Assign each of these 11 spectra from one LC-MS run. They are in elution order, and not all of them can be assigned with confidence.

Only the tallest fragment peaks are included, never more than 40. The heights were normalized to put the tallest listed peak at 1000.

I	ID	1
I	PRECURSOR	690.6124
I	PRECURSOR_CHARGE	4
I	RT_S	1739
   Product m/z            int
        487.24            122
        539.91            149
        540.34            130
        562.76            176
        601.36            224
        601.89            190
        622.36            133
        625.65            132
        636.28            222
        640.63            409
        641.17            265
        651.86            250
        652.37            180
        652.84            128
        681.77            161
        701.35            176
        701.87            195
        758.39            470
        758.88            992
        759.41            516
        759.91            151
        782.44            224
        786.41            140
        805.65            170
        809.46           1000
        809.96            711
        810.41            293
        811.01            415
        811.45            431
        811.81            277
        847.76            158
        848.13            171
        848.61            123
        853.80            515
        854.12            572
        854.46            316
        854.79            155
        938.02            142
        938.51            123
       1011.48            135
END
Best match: SLQSAGLEVGSITDVTPQAHN[+0.9840]GVRPPK
Probability correct: 85%
Other candidates: SLQSAGLEVGSITDVTPQ[+0.9840]AHNGVRPPK (prob. 5%)
Positional isomers that this scan does not fully resolve.
Formula: C118H195N35O41 | Theoretical neutral mass: 2758.4250 Da
Annotation (first sequence):
* 487.24 = b5
* 622.36 = b13 2+
* 651.86 = y12 2+
* 701.35 = y13 2+
* 758.88 = y14 2+
* 786.41 = b8
* 809.46 = y15 2+
* 811.45 = y24 3+
* 854.12 = y25 3+
* 938.02 = y18 2+
* 1011.48 = b11-H2O

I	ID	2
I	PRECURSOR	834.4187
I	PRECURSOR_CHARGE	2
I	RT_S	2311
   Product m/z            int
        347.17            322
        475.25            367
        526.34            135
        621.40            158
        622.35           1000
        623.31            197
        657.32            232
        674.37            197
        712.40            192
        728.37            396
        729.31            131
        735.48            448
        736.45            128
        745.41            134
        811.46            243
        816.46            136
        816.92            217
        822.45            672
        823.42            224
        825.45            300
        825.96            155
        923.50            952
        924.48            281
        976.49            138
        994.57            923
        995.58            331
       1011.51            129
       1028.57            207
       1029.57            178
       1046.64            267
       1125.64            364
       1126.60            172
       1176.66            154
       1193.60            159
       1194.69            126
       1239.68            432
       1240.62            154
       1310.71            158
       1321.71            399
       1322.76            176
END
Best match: LMLANMATSLFQN[+0.9840]GR
Probability correct: 85%
Formula: C71H118N20O22S2 | Theoretical neutral mass: 1666.8171 Da
Annotation:
* 347.17 = y3
* 475.25 = y4
* 526.34 = b5-NH3
* 622.35 = y5
* 623.31 = y5 13C
* 657.32 = b6-NH3
* 674.37 = b6
* 712.40 = y13 2+
* 728.37 = b7-NH3
* 729.31 = b7-NH3 13C
* 735.48 = y6
* 736.45 = y6 13C
* 745.41 = b7
* 822.45 = y7
* 823.42 = y7 13C
* 825.45 = p-H2O 2+
* 923.50 = y8
* 924.48 = y8 13C
* 976.49 = y9-H2O
* 994.57 = y9
* 995.58 = y9 13C
* 1028.57 = b10-H2O
* 1046.64 = b10
* 1125.64 = y10
* 1126.60 = y10 13C
* 1176.66 = b11-NH3
* 1193.60 = b11
* 1194.69 = b11 13C
* 1239.68 = y11
* 1240.62 = y11 13C
* 1310.71 = y12
* 1321.71 = b12
* 1322.76 = b12 13C

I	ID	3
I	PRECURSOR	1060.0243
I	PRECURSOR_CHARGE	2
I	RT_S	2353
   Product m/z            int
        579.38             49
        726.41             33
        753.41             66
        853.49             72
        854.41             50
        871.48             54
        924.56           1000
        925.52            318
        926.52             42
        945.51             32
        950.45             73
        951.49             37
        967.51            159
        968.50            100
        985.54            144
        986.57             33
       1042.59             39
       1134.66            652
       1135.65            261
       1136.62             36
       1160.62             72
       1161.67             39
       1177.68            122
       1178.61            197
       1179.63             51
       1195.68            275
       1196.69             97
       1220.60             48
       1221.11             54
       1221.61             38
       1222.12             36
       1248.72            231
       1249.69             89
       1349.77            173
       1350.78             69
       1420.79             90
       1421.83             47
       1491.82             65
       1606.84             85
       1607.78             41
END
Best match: N[+0.9840]NLGIDAATNPIPTFQEFR
Probability correct: 50%
Other candidates: NN[+0.9840]LGIDAATNPIPTFQEFR (prob. 45%)
Positional isomers that this scan does not fully resolve.
Annotation (first sequence):
* 579.38 = y4
* 726.41 = y5
* 753.41 = b8-NH3
* 853.49 = b9-H2O
* 871.48 = b9
* 924.56 = y7
* 925.52 = y7 13C
* 945.51 = y17 2+
* 967.51 = b10-H2O
* 985.54 = b10
* 986.57 = b10 13C
* 1134.66 = y9
* 1135.65 = y9 13C
* 1177.68 = b12-H2O
* 1178.61 = b12-NH3
* 1179.63 = b12-NH3 13C
* 1195.68 = b12
* 1196.69 = b12 13C
* 1248.72 = y10
* 1249.69 = y10 13C
* 1349.77 = y11
* 1350.78 = y11 13C
* 1420.79 = y12
* 1421.83 = y12 13C
* 1491.82 = y13
* 1606.84 = y14
* 1607.78 = y14 13C

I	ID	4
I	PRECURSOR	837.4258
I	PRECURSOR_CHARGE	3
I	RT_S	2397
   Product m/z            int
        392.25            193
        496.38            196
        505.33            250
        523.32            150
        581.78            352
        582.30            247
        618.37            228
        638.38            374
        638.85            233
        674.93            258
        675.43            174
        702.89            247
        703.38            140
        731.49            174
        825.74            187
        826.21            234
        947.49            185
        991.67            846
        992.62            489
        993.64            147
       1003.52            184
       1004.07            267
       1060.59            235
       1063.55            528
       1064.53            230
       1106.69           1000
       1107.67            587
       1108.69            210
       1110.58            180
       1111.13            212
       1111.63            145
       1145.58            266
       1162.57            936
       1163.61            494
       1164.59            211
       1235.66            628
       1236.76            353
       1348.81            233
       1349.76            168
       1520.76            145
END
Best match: FVTNADDQTAVLEDPYILLTSGK
Probability correct: 90%
Formula: C112H176N26O39 | Theoretical neutral mass: 2509.2588 Da | Termini: one end was not made by the enzyme
Annotation:
* 392.25 = y4
* 496.38 = y9 2+
* 505.33 = y5
* 581.78 = b11 2+
* 618.37 = y6 or y11 2+
* 638.38 = b12 2+
* 674.93 = y12 2+
* 702.89 = b13 2+
* 731.49 = y7
* 991.67 = y9
* 992.62 = y9 13C
* 1003.52 = b18 2+
* 1063.55 = b10
* 1064.53 = b10 13C
* 1106.69 = y10
* 1107.67 = y10 13C
* 1110.58 = b20 2+
* 1162.57 = b11
* 1163.61 = b11 13C
* 1235.66 = y11
* 1236.76 = y11 13C
* 1348.81 = y12
* 1349.76 = y12 13C

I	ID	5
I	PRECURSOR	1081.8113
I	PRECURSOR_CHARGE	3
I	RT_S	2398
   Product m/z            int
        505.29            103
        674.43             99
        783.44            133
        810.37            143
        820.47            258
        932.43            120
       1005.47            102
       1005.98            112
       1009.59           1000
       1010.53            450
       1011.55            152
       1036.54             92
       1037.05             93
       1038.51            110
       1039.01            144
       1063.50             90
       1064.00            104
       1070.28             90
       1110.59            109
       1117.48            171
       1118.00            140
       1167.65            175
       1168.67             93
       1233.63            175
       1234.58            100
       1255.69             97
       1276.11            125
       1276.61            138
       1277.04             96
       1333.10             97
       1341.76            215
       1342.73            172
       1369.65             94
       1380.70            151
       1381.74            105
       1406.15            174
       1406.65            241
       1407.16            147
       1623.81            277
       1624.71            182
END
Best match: EQGVFLDEDSLFDGASYDSGTPETSAMFAR at M+1
Probability correct: 90%
Formula: C140H204N34O53S | Theoretical neutral mass: 3241.4034 Da
Annotation:
* 505.29 = y9 2+
* 674.43 = b6
* 783.44 = y7
* 810.37 = y15 2+
* 1005.47 = y19 2+ or a9
* 1009.59 = y9
* 1010.53 = y9 13C
* 1038.51 = b19 2+
* 1110.59 = y10
* 1117.48 = b21 2+
* 1167.65 = y11
* 1168.67 = y11 13C
* 1233.63 = b11
* 1234.58 = b11 13C
* 1276.11 = y24-H2O 2+
* 1341.76 = y25 2+
* 1369.65 = y13
* 1380.70 = b12
* 1381.74 = b12 13C
* 1406.15 = y26-H2O 2+
* 1623.81 = b15
* 1624.71 = b15 13C

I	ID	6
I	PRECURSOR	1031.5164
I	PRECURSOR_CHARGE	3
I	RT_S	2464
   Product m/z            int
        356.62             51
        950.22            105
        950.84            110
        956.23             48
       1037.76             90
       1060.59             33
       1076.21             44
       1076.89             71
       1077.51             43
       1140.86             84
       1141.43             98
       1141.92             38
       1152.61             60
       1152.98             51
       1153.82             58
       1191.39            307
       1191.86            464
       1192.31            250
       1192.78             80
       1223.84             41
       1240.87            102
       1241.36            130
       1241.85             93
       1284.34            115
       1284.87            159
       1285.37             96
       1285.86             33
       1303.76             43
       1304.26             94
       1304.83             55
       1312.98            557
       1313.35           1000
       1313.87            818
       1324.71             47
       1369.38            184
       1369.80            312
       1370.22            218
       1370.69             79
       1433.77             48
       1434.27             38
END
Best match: LNQIGSVTETLDAIELATAN[+0.9840]GYTSMVSHR
Probability correct: 80%
Annotation:
* 1037.76 = y9
* 1076.21 = y20 2+
* 1140.86 = y21 2+
* 1152.61 = y10
* 1191.39 = y22 2+
* 1240.87 = y23 2+
* 1284.34 = y24 2+
* 1303.76 = y25-H2O 2+
* 1312.98 = y25 2+
* 1369.38 = y26 2+

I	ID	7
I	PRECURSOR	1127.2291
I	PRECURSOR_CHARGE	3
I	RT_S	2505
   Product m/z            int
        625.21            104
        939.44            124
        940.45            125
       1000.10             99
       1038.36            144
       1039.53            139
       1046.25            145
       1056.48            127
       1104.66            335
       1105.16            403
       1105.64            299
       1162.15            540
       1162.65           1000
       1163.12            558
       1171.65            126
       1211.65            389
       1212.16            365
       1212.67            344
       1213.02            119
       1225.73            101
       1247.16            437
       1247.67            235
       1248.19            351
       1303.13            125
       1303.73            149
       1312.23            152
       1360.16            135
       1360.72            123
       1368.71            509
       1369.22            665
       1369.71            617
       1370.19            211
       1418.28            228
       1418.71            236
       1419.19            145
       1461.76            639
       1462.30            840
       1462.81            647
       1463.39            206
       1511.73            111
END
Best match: ENNVSVDQAVDPINELTVAYHQLIN[+0.9840]ETGPAK
Probability correct: 45%
Other candidates: ENNVSVDQAVDPIN[+0.9840]ELTVAYHQLINETGPAK (prob. 25%); ENNVSVDQAVDPINELTVAYHQ[+0.9840]LINETGPAK (prob. 10%); ENNVSVDQAVDPINELTVAYHQLINETGPAK at M+1 (prob. 5%)
Annotation (first sequence):
* 625.21 = b6-H2O
* 939.44 = b9-H2O
* 940.45 = b9-NH3 or y26-H2O 3+
* 1000.10 = y18 2+
* 1038.36 = b10-H2O
* 1046.25 = y29 3+
* 1056.48 = b10 or y19 2+
* 1105.16 = y20 2+
* 1162.65 = y21 2+
* 1171.65 = b11
* 1212.16 = y22 2+
* 1247.67 = y23 2+
* 1360.16 = y25-H2O 2+
* 1369.22 = y25 2+
* 1418.71 = y26 2+
* 1462.30 = y27 2+
* 1511.73 = y28 2+

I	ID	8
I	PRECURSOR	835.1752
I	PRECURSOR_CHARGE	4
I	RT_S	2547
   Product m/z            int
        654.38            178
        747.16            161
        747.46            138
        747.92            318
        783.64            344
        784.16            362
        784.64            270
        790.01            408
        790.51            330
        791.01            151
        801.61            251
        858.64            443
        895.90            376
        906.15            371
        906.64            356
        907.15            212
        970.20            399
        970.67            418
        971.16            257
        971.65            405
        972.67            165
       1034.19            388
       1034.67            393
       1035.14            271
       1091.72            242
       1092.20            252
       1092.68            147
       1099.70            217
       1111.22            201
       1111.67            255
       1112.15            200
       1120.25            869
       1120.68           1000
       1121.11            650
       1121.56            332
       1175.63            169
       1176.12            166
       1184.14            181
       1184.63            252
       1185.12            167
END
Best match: PVSIEQFGLQGDGAQNMIDLGITAEHVVEAAK
Probability correct: 90%
Formula: C145H233N39O49S | Theoretical neutral mass: 3336.6660 Da
Annotation:
* 654.38 = b6
* 747.46 = y22 3+
* 790.01 = y23 3+
* 801.61 = b7
* 858.64 = b8
* 895.90 = y26 3+
* 906.15 = y17 2+
* 970.20 = y18 2+
* 1034.19 = y20 2+
* 1091.72 = y21 2+
* 1099.70 = b10
* 1120.25 = y22 2+
* 1184.14 = y23 2+ or b23-H2O 2+

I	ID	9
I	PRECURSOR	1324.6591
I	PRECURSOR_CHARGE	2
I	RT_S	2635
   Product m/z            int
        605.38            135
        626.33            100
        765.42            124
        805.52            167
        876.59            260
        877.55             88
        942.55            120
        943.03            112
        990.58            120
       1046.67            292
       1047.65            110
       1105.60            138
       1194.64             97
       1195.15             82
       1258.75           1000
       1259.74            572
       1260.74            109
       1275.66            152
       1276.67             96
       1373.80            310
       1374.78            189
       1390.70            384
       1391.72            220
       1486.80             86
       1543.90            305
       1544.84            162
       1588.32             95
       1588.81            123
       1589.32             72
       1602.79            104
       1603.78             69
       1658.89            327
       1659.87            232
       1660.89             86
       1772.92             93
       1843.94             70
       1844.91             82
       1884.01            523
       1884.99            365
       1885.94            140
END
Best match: FLFLDEPQN[+0.9840]GLDPDGIASLSETLR
Probability correct: 98%
Formula: C118H182N28O41 | Theoretical neutral mass: 2647.3017 Da
Annotation:
* 605.38 = y5
* 765.42 = b6
* 805.52 = y7
* 876.59 = y8
* 877.55 = y8 13C
* 942.55 = y18 2+
* 990.58 = b8
* 1046.67 = y10
* 1047.65 = y10 13C
* 1105.60 = b9
* 1194.64 = y22 2+
* 1258.75 = y12
* 1259.74 = y12 13C
* 1275.66 = b11
* 1276.67 = b11 13C
* 1373.80 = y13
* 1374.78 = y13 13C
* 1390.70 = b12
* 1391.72 = b12 13C
* 1486.80 = y14
* 1543.90 = y15
* 1544.84 = y15 13C
* 1602.79 = b14
* 1603.78 = b14 13C
* 1658.89 = y16
* 1659.87 = b15
* 1660.89 = b15 13C
* 1772.92 = b16
* 1843.94 = b17
* 1844.91 = b17 13C
* 1884.01 = y18
* 1884.99 = y18 13C

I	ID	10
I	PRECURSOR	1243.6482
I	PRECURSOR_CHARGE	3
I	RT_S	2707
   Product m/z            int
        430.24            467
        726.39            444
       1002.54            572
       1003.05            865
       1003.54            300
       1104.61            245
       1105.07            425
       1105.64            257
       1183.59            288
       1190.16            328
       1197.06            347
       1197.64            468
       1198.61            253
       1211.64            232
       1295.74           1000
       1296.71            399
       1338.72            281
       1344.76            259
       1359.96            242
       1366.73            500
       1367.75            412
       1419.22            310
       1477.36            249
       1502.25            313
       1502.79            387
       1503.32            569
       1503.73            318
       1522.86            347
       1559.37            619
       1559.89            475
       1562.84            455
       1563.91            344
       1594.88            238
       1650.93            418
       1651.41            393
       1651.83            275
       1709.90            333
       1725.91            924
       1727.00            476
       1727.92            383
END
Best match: N[+0.9840]GVELVLPTDVVVNAGFPAGDTPVAPEVVAADAIPADK
Probability correct: 35%
Other candidates: NGVELVLPTDVVVN[+0.9840]AGFPAGDTPVAPEVVAADAIPADK (prob. 20%)
Positional isomers that this scan does not fully resolve.
Annotation (first sequence):
* 430.24 = y4
* 726.39 = b7
* 1002.54 = y21 2+
* 1104.61 = y23 2+
* 1197.06 = y25 2+
* 1198.61 = y12
* 1295.74 = y13
* 1296.71 = y13 13C
* 1366.73 = y14
* 1367.75 = y14 13C
* 1502.25 = y31 2+
* 1562.84 = y16
* 1563.91 = y16 13C
* 1725.91 = b17
* 1727.00 = b17 13C

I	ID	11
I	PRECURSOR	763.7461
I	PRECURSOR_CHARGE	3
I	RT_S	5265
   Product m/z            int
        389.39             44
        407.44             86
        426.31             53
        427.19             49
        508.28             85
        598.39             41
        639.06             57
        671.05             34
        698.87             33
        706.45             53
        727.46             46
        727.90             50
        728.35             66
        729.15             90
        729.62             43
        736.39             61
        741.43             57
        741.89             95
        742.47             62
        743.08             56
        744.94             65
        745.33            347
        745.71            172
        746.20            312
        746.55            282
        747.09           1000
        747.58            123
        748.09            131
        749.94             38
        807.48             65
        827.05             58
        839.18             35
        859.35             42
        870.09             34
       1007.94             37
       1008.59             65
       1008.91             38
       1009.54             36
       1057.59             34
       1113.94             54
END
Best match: IAALEGGTAGLAVASGAAAVEYAVR at M+1
Probability correct: 60%
Annotation:
* 508.28 = y4
* 598.39 = b14 2+
* 736.39 = y6
* 741.89 = b18 2+
* 807.48 = y7
* 839.18 = y18 2+
* 1057.59 = b24 2+

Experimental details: Organisms in this study: Bifidobacterium longum subsp. infantis and Bifidobacterium longum subsp. infantis ATCC 15697 = JCM 1222 = DSM 20088. Mid-exponential cell pellets, PBS-washed, lysed in SDS and sonicated; S-Trap reduction, alkylation and trypsin digestion; ZipTip C18 cleanup; Easy-nLC 1000 nanoLC on Orbitrap Fusion, label-free, PEAKS search with 15N as a variable modification. The sample: strain: ATCC 15697 (UMA 272); material: cells; medium: modified MRS with L-cysteine 0.03% only; time: mid-exponential phase. The proteins underwent trypsin digestion. Tandem mass spectra were obtained on Orbitrap Fusion. Fragment m/z values are accurate only to about 0.5.